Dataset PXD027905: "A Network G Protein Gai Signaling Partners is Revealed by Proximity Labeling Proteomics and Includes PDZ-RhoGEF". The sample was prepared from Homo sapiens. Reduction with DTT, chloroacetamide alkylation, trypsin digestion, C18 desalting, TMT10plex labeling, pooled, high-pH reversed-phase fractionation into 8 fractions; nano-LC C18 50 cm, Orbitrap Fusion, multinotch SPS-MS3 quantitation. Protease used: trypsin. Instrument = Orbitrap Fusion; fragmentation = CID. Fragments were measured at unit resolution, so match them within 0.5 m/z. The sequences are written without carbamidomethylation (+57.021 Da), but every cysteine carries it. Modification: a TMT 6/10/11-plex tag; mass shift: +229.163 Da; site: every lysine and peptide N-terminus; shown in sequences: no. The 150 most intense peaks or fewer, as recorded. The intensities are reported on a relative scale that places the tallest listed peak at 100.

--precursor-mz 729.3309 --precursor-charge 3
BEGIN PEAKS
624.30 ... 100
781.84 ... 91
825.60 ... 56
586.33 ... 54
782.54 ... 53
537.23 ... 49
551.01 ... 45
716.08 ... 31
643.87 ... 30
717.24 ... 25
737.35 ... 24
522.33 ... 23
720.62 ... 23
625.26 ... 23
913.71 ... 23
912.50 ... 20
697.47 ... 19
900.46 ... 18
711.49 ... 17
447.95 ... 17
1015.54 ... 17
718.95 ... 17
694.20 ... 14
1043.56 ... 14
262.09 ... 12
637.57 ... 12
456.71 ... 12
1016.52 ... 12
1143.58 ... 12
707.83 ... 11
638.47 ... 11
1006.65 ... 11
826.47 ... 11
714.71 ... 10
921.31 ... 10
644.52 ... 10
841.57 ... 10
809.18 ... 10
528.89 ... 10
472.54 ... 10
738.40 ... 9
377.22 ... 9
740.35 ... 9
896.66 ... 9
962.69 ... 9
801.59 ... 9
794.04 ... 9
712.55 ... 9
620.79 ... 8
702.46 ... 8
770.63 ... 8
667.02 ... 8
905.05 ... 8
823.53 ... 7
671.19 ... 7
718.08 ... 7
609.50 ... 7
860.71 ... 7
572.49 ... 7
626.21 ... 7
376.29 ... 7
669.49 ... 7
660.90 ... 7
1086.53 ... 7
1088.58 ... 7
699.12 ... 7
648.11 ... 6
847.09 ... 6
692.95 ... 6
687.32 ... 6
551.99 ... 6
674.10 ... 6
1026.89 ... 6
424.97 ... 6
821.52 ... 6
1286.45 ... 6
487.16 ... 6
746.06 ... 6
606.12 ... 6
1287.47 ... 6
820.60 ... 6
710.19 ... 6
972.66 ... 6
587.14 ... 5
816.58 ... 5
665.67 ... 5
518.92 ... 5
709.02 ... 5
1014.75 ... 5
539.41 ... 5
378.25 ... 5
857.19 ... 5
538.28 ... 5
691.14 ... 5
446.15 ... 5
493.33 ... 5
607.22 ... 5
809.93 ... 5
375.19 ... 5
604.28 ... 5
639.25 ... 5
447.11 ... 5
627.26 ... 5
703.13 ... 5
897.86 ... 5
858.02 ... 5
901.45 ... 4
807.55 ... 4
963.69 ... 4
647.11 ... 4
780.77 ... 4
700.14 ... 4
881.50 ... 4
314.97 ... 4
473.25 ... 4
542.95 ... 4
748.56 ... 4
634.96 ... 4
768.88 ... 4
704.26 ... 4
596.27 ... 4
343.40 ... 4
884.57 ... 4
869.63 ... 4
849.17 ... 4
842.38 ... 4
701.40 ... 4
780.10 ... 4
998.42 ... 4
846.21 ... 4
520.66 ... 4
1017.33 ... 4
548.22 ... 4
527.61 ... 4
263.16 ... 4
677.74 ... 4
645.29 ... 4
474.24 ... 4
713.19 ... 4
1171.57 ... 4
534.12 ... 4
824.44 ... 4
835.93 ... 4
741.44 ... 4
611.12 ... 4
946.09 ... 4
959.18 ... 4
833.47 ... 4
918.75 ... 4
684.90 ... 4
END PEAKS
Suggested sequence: M[+15.9949]SYLTAMGADYLSCDSR [0.99]
Modifications: oxidation on M1 | Theoretical neutral mass: 2184.9693 Da | Explained intensity: 42% | Organism: Homo sapiens | Order taken from the database: M1-L4, C14-D15
Marked peaks: 262.09 y2 | 377.22 y3 or b1 | 537.23 y4 | 538.28 y4 isotope | 551.01 b8 2+ | 586.33 b9 2+ | 624.30 y5 | 625.26 y5 isotope | 643.87 b10 2+ | 737.35 y6 | 738.40 y6 isotope | 740.35 b4 | 741.44 b4 isotope | 781.84 b12 2+ | 825.60 b13 2+ | 841.57 b5 | 842.38 b5 isotope | 896.66 b14-H2O 2+ or y16-H2O 2+ | 900.46 y7 | 901.45 y7 isotope | 912.50 b6 | 1006.65 b16 2+ | 1015.54 y8 or a7 | 1043.56 b7 | 1086.53 y9 | 1143.58 y10 | 1171.57 b9